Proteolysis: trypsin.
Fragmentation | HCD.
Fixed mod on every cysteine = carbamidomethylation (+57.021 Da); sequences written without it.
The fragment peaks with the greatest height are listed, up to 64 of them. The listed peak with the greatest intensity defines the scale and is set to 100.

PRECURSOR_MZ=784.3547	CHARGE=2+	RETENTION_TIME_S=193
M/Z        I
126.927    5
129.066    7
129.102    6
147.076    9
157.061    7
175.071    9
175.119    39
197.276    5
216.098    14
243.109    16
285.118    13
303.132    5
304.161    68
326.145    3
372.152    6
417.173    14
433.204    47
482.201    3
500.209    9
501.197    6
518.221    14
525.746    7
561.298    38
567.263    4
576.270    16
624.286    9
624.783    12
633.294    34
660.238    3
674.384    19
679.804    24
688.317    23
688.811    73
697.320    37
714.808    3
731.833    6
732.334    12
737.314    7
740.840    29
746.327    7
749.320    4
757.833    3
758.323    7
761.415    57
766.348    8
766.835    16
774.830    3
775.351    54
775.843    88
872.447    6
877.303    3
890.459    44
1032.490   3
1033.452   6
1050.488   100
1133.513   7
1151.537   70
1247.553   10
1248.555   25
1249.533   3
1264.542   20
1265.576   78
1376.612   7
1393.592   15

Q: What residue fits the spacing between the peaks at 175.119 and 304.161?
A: It works out to 129.042, which fits glutamate (E) (residue mass 129.043).

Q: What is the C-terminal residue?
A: Arginine, written R.

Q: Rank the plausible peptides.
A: SSQNTCESLKEER (99%)

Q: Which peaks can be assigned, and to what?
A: 147.08 -> a2; 157.06 -> b2-H2O; 175.07 -> b2; 175.12 -> y1; 216.10 -> internal SQ; 243.11 -> internal QN; 285.12 -> b3-H2O; 303.13 -> b3; 304.16 -> y2; 417.17 -> b4; 433.20 -> y3; 500.21 -> b5-H2O; 501.20 -> b5-NH3; 518.22 -> b5; 525.75 -> y8++; 561.30 -> y4; 567.26 -> y9-H2O++; 576.27 -> y9++; 624.29 -> y10-H2O++; 624.78 -> y10-NH3++; 633.29 -> y10++; 660.24 -> b6-H2O; 674.38 -> y5; 688.32 -> y11-H2O++; 688.81 -> y11-NH3++; 697.32 -> y11++; 731.83 -> y12-H2O++; 740.84 -> y12++; 761.42 -> y6; 775.35 -> precursor-H2O++; 775.84 -> precursor-NH3++; 872.45 -> y7-H2O; 877.30 -> b8-NH3; 890.46 -> y7; 1033.45 -> y8-NH3; 1050.49 -> y8; 1151.54 -> y9; 1248.56 -> y10-NH3; 1264.54 -> b11; 1265.58 -> y10; 1376.61 -> y11-NH3; 1393.59 -> b12

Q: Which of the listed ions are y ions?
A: y1, y2, y3, y4, y5, y6, y7, y8, y9, y10, y11 and y12.

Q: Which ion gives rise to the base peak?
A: Ion: y8. m/z: 1050.488. Corresponds to the last 8 residues (CESLKEER), charge 1+.